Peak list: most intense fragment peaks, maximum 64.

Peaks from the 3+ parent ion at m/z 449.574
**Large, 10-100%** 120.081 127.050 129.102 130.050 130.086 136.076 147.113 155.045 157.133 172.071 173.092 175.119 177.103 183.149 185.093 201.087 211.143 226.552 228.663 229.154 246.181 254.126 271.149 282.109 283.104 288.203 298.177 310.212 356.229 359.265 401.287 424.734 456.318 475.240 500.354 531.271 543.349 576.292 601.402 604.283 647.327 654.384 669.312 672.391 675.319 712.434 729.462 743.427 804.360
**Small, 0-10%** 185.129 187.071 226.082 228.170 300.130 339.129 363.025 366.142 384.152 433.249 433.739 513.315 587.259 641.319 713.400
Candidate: NRFGEAESPIVK
Assignment confidence: 0.99
Alternative assignments: n/a
PTMs: none
Explained intensity: 44%
Cleavages seen: 9 of 11
From protein: Fibronectin type-III domain-containing protein (CBS1_06750, A0ABX5QSF4)
Location: 538-549
Residues whose order the peaks leave open: N1-R2, F3-G4
Assignments: 120.08 = imm(F); 129.10 = y1-18; 130.09 = y1-17; 147.11 = y1; 228.17 = y2-18; 228.66 = y4(2+); 229.15 = y2-17; 246.18 = y2; 254.13 = b2-17; 271.15 = b2; 298.18 = int SPI; 310.21 = int PIV; 359.27 = y3; 456.32 = y4; 475.24 = b4; 543.35 = y5; 576.29 = a5; 587.26 = b5-17; 604.28 = b5; 647.33 = a6; 654.38 = y6-18; 672.39 = y6; 675.32 = b6; 743.43 = y7; 804.36 = b7

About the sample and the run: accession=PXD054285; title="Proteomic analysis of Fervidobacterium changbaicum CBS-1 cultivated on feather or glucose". The sample was sourced from Fervidobacterium changbaicum. Protease: trypsin. Source instrument: Orbitrap Exploris 480.